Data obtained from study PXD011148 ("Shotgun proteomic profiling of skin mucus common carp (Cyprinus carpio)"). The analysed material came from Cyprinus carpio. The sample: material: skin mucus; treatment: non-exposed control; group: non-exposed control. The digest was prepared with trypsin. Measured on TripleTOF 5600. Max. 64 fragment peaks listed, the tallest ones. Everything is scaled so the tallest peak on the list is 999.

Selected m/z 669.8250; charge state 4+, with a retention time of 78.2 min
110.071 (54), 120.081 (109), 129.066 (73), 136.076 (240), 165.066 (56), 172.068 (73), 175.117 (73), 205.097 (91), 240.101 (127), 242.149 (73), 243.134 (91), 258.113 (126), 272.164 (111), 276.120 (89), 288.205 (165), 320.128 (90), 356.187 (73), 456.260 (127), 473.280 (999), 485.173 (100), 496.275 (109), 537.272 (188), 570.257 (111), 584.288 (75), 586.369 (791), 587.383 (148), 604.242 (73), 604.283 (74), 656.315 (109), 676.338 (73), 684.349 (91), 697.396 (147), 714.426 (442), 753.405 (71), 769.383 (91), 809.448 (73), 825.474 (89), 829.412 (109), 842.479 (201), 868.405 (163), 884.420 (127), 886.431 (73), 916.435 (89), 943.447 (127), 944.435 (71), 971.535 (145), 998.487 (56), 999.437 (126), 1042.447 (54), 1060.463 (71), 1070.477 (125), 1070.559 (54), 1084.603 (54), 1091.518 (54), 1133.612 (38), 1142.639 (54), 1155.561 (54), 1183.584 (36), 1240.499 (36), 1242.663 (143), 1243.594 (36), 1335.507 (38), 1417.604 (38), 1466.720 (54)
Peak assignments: 175.117 = y1; 288.205 = y2; 473.280 = y4; 586.369 = y5; 714.426 = y6; 842.479 = y7; 971.535 = y8; 1084.603 = y9; 1242.663 = y11; 485.173 = b4; 456.260 = y4-NH3; 697.396 = y6-NH3; 825.474 = y7-NH3; 320.128 = b3-H2O; 1042.447 = b9-H2O; 1417.604 = b12-NH3; 242.149 = int(QL); 243.134 = int(LE); 136.076 = Y immonium
Interpretation: YSSM[Oxidation]LNGYQM[Oxidation]QVTGLEQQLGQLR
Assignment confidence: 90%
Chemical formula: C113H182N32O39S2
Calculated mass: 2675.2683 Da
Error: +1.0 ppm
Intensity explained: 51%
Bonds covered: 10 of 22
Measured neutral mass: 2675.271 Da
Order not shown by the fragments: Y1-M4, L5-V12, T13-G14, G20-Q21